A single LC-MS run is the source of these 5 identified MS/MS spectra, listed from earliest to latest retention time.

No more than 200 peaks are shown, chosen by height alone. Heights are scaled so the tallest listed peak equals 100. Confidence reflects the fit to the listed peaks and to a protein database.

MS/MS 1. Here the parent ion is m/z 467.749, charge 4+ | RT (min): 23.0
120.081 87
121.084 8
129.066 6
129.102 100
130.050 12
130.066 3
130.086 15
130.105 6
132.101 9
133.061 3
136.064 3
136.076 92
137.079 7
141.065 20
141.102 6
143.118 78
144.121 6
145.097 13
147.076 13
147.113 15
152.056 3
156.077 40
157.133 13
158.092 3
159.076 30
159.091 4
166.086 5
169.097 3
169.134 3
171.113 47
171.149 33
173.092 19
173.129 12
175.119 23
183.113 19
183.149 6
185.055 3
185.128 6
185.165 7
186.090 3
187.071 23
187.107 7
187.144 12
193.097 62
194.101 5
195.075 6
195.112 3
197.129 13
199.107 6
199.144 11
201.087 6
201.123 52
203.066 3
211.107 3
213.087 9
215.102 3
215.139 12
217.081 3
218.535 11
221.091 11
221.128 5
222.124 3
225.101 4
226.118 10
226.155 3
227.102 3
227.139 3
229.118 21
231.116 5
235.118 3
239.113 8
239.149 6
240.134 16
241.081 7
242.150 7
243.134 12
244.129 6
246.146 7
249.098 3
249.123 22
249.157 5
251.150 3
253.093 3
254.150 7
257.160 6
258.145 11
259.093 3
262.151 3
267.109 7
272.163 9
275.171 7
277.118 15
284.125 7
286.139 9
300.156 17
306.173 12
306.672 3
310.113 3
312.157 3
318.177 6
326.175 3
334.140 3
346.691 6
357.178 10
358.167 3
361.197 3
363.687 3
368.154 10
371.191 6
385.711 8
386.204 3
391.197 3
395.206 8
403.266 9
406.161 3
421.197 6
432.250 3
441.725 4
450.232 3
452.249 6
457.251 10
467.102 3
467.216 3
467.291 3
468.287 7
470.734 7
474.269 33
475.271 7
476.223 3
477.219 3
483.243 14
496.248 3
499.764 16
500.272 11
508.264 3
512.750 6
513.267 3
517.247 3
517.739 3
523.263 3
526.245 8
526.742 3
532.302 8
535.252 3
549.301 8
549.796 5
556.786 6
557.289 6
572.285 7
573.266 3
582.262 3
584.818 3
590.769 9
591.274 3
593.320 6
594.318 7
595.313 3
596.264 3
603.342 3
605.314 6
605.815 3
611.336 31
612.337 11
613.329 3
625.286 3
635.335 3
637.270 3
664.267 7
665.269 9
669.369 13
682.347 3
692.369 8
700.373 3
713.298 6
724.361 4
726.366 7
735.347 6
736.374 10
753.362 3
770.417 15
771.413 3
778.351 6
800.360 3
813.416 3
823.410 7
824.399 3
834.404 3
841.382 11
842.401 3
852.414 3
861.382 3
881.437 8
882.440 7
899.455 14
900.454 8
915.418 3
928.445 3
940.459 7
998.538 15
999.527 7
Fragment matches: 147.11 is y1, 275.17 is y2, 403.27 is y3, 532.30 is y4, 669.37 is y5, 770.42 is y6, 385.71 is y6 2+, 899.46 is y7, 450.23 is y7 2+, 499.76 is y8 2+, 549.30 is y9 2+, 584.82 is y10 2+, 635.34 is y11 2+, 171.11 is b2, 242.15 is b3, 357.18 is b4, 129.10 is y1-H2O, 130.09 is y1-NH3, 257.16 is y2-H2O, 258.15 is y2-NH3, 881.44 is y7-H2O, 441.73 is y7-NH3 2+, 452.25 is b5-H2O, 682.35 is b7-H2O, 724.36 is b14-H2O 2+, 143.12 is a2, 144.12 is a2 M+1, 771.41 is y6 M+1, 882.44 is y7-H2O M+1, 900.45 is y7 M+1
Leading candidate: AVADLETAVVETHEKQK - secure, 99%
Molecular formula: C80H134N22O29 | Peptide ends: one end was not made by the enzyme

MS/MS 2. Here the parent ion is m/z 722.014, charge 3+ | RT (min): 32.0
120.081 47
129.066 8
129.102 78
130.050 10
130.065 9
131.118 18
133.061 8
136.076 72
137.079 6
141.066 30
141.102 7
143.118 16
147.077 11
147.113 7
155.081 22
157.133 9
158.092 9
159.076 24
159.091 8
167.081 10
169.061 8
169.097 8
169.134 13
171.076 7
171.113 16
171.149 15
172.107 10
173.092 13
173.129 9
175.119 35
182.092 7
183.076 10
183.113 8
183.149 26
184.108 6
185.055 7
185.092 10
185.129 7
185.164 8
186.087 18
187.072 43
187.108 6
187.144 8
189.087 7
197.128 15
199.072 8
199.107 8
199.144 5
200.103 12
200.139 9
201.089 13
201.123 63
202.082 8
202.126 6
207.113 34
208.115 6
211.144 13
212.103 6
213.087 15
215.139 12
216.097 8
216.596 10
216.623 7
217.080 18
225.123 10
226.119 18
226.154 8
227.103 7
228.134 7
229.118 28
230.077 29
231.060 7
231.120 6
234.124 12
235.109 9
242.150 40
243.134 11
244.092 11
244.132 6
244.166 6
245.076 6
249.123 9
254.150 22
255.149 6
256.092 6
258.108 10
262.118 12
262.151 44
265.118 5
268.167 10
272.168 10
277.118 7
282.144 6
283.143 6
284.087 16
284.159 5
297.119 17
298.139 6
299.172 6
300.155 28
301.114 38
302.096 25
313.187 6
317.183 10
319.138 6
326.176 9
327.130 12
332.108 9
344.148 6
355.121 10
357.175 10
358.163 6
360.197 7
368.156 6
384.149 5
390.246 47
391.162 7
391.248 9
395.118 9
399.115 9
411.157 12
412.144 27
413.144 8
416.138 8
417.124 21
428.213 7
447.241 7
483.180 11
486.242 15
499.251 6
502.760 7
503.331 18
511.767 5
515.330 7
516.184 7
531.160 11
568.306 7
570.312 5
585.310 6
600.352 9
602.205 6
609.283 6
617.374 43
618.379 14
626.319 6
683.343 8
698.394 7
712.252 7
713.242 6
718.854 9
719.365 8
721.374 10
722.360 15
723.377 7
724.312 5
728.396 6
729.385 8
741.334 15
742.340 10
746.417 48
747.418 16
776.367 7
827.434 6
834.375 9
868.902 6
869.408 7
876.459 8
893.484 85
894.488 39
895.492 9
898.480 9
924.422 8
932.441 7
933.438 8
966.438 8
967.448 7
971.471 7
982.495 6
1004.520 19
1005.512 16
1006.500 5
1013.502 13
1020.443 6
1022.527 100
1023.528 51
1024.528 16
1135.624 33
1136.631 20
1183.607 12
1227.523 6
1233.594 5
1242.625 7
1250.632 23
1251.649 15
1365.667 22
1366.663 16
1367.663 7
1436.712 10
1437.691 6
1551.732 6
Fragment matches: 175.12 is y1, 262.15 is y2, 390.25 is y3, 503.33 is y4, 617.37 is y5, 746.42 is y6, 893.48 is y7, 447.24 is y7 2+, 1022.53 is y8, 511.77 is y8 2+, 568.31 is y9 2+, 1250.63 is y10, 1365.67 is y11, 683.34 is y11 2+, 1436.71 is y12, 718.85 is y12 2+, 1551.73 is y13, 776.37 is y13 2+, 868.90 is y15 2+, 187.07 is b2, 300.16 is b3, 428.21 is b4, 499.25 is b5, 158.09 is y1-NH3, 600.35 is y5-NH3, 729.39 is y6-NH3, 876.46 is y7-NH3, 1004.52 is y8-H2O, 502.76 is y8-H2O 2+, 924.42 is y16-NH3 2+, 169.06 is b2-H2O, 282.14 is b3-H2O, 159.08 is a2, 301.11 is int(AND), 313.19 is int(IQA), 344.15 is int(DDI), 357.18 is int(DIQ), 358.16 is int(DIE), 391.16 is int(FEN), 417.12 is int(DADD), 120.08 is immonium F, 391.25 is y3 M+1, 618.38 is y5 M+1, 747.42 is y6 M+1, 869.41 is y15 2+ M+1, 894.49 is y7 M+1, 895.49 is y7 M+2, 1023.53 is y8 M+1, 1024.53 is y8 M+2, 1366.66 is y11 M+1, 1367.66 is y11 M+2
Leading candidate: ADIQANDADDIEFENIKSR - probable, 90%
Molecular formula: C90H142N26O36 | Peptide ends: one end was not made by the enzyme

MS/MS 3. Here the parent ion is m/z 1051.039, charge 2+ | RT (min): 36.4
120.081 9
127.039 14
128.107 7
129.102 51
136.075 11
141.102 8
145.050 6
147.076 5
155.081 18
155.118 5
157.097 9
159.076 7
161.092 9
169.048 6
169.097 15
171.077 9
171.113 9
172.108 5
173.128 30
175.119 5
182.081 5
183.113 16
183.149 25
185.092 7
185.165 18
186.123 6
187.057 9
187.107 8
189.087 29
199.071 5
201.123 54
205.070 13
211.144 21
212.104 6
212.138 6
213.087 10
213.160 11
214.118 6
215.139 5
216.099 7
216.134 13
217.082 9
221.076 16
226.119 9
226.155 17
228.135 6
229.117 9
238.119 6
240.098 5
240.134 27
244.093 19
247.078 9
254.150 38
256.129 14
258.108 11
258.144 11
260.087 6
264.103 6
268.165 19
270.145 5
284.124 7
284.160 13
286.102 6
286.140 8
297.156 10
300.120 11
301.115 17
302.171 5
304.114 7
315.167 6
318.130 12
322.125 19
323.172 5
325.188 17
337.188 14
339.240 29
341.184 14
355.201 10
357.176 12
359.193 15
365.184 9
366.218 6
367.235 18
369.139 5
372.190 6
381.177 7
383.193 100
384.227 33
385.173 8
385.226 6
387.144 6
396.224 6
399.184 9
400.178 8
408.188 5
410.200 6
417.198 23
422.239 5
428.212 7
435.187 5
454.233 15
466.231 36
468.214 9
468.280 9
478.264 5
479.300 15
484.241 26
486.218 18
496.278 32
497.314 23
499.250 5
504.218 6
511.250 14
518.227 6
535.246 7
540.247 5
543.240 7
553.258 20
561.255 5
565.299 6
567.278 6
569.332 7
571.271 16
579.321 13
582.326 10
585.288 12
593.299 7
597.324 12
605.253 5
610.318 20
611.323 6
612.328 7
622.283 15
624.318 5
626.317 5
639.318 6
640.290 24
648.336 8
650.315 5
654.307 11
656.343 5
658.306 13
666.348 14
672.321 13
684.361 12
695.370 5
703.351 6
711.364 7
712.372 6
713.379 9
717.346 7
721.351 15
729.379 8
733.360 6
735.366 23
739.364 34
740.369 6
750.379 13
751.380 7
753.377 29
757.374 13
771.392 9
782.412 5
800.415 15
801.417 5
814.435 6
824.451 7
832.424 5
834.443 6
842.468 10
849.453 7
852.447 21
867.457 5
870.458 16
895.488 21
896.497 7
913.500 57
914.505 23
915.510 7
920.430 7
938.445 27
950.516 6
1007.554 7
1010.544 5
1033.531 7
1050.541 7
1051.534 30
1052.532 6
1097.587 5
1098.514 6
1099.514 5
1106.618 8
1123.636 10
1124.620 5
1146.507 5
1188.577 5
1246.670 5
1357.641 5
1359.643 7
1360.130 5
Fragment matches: 221.08 is y2, 322.13 is y3, 1188.58 is y12, 201.12 is b2, 302.17 is b3, 417.20 is b4, 585.29 is b6, 672.32 is b7, 800.42 is b8, 913.50 is b9, 1010.54 is b10, 1123.64 is b11, 304.11 is y3-H2O, 561.26 is y6-H2O, 717.35 is y8-H2O, 750.38 is y15-NH3 2+, 183.11 is b2-H2O, 284.16 is b3-H2O, 399.18 is b4-H2O, 567.28 is b6-H2O, 654.31 is b7-H2O, 895.49 is b9-H2O, 1106.62 is b11-NH3, 832.42 is b17-NH3 2+, 173.13 is a2, 214.12 is int(GVG), 238.12 is int(PAS-H2O), 240.13 is int(VGT-H2O), 256.13 is int(PAS), 258.14 is int(VGT), 284.12 is int(DPA), 286.14 is int(EGV), 300.12 is int(TTD-H2O), 301.12 is int(NEG), 315.17 is int(GVGT), 318.13 is int(TTD), 325.19 is int(PIN), 339.24 is int(KIP), 357.18 is int(INE), 359.19 is int(GTVT), 384.23 is int(PASK), 385.17 is int(TDPA), 454.23 is int(PINE), 511.25 is int(PINEG), 610.32 is int(PINEGV), 385.23 is int(PASK) M+1, 611.32 is int(PINEGV) M+1, 801.42 is b8 M+1, 896.50 is b9-H2O M+1, 914.51 is b9 M+1, 915.51 is b9 M+2
Leading candidate: VTTDPASKIPINEGVGTVTSD - secure, 99%
Molecular formula: C89H149N23O35 | Peptide ends: one end was not made by the enzyme

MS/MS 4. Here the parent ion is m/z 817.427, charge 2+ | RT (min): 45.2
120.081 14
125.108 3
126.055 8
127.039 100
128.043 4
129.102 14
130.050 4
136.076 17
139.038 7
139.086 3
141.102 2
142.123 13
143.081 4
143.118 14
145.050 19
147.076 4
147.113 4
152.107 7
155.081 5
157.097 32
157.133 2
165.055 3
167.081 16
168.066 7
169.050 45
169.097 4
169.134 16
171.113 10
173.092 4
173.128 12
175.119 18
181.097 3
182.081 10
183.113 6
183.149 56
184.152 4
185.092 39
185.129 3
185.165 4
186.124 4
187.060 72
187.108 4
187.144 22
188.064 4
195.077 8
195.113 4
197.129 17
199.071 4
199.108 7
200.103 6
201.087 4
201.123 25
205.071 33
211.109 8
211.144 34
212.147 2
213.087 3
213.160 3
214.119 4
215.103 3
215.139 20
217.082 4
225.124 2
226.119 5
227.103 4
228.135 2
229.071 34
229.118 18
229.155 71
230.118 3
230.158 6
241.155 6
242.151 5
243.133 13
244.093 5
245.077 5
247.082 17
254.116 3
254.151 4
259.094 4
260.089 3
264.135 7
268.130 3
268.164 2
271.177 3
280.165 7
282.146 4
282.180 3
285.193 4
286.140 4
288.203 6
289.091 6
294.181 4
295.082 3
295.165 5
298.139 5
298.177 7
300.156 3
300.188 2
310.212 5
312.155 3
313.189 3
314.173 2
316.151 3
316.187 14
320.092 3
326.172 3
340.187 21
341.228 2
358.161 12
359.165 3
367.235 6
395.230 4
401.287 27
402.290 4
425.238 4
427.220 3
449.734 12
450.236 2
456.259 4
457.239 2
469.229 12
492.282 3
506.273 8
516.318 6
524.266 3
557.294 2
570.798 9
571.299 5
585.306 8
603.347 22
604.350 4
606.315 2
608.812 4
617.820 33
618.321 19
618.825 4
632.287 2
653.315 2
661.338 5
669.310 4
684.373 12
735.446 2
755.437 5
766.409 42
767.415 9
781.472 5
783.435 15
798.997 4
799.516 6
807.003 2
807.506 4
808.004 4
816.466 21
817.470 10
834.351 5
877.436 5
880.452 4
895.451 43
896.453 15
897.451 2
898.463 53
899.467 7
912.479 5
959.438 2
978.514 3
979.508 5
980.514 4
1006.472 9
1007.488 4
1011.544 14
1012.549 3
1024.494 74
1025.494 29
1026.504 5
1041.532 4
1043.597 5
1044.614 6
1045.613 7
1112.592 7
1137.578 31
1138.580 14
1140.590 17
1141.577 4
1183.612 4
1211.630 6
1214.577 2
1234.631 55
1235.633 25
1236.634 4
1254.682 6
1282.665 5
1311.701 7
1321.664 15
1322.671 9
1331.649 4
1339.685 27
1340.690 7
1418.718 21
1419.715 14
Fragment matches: 175.12 is y1, 288.20 is y2, 401.29 is y3, 516.32 is y4, 603.35 is y5, 766.41 is y6, 895.45 is y7, 1024.49 is y8, 1137.58 is y9, 1234.63 is y10, 617.82 is y10 2+, 1321.66 is y11, 661.34 is y11 2+, 1418.72 is y12, 215.14 is b2, 271.18 is y2-NH3, 877.44 is y7-H2O, 608.81 is y10-H2O 2+, 197.13 is b2-H2O, 294.18 is b3-H2O, 187.14 is a2, 264.14 is int(PSP-H2O), 268.13 is int(TPS-H2O), 280.17 is int(SPL-H2O), 282.15 is int(PSP), 286.14 is int(TPS), 298.14 is int(SDI-H2O), 298.18 is int(SPL), 316.15 is int(SDI), 340.19 is int(PLE), 395.23 is int(PSPL), 427.22 is int(SPLE), 469.23 is int(PLEE), 653.32 is int(PSPLEE), 136.08 is immonium Y, 402.29 is y3 M+1, 604.35 is y5 M+1, 618.32 is y10 2+ M+1, 618.83 is y10 2+ M+2, 767.42 is y6 M+1, 896.45 is y7 M+1, 897.45 is y7 M+2, 1025.49 is y8 M+1, 1026.50 is y8 M+2, 1138.58 is y9 M+1, 1235.63 is y10 M+1, 1236.63 is y10 M+2, 1322.67 is y11 M+1, 1419.72 is y12 M+1
Leading candidate: LTPSPLEEYSDILR at M+1 - secure, 99%
Molecular formula: C73H117N17O25

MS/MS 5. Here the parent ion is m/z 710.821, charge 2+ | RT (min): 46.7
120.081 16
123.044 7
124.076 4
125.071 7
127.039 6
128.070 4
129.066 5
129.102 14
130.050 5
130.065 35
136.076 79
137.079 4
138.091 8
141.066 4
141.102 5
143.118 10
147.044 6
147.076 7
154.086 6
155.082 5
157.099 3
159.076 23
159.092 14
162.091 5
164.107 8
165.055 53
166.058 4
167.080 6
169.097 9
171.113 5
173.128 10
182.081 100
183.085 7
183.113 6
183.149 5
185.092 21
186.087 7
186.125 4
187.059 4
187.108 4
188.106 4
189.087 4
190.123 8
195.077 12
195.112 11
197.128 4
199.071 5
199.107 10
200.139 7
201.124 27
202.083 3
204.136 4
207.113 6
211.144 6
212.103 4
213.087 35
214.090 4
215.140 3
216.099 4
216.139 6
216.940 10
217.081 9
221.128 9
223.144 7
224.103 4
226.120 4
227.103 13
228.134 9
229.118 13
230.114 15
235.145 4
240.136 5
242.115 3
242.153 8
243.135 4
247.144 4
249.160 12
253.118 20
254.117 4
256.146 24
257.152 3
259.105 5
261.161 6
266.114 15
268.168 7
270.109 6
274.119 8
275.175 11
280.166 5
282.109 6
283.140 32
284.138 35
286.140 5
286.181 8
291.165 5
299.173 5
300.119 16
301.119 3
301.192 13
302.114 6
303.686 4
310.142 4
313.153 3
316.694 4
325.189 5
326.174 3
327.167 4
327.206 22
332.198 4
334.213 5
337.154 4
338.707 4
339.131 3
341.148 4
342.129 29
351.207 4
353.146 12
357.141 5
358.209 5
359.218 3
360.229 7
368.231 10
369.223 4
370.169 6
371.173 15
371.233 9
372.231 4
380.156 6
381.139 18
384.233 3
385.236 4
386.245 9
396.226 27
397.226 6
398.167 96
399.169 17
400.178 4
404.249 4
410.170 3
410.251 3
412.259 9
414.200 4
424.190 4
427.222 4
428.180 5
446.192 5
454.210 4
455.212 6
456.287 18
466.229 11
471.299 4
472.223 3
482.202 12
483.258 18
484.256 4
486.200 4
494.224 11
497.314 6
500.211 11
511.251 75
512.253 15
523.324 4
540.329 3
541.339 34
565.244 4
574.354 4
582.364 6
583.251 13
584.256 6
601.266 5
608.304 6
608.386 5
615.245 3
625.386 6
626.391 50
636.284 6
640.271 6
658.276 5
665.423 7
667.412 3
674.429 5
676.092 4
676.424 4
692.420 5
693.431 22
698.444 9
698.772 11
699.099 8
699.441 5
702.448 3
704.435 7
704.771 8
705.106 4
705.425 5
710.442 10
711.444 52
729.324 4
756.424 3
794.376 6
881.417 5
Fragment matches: 182.08 is y1, 253.12 is y2, 310.14 is y3, 213.09 is b2, 398.17 is b4, 511.25 is b5, 608.30 is b6, 794.38 is b7, 881.42 is b8, 195.08 is b2-H2O, 266.11 is b3-H2O, 380.16 is b4-H2O, 381.14 is b4-NH3, 494.22 is b5-NH3, 185.09 is a2, 370.17 is a4, 483.26 is a5, 212.10 is int(TGA-H2O), 230.11 is int(TGA), 283.14 is int(PAN), 299.17 is int(ANI), 325.19 is int(NIP), 371.17 is int(PWS), 396.23 is int(PANI), 397.23 is int(IPW), 484.26 is int(IPWS), 500.21 is int(PWSE), 136.08 is immonium Y, 159.09 is immonium W, 137.08 is immonium Y M+1, 183.09 is y1 M+1, 214.09 is b2 M+1, 399.17 is b4 M+1, 512.25 is b5 M+1
Leading candidate: DPANIPWSETGAY - secure, 99%
Molecular formula: C64H89N15O22 | Peptide ends: one end was not made by the enzyme

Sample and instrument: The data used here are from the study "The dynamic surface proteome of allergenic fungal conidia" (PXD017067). Live conidia washed in ammonium bicarbonate, shaved with trypsin for 5 min, filtered and dried; secreted proteins purified by C4 SPE and digested. Nano-RSLC C18 reversed-phase, Q Exactive Plus/HF, positive mode, Top10 DDA with HCD. Sample details: organism: Alternaria alternata; material: resting conidia. Protease used: trypsin.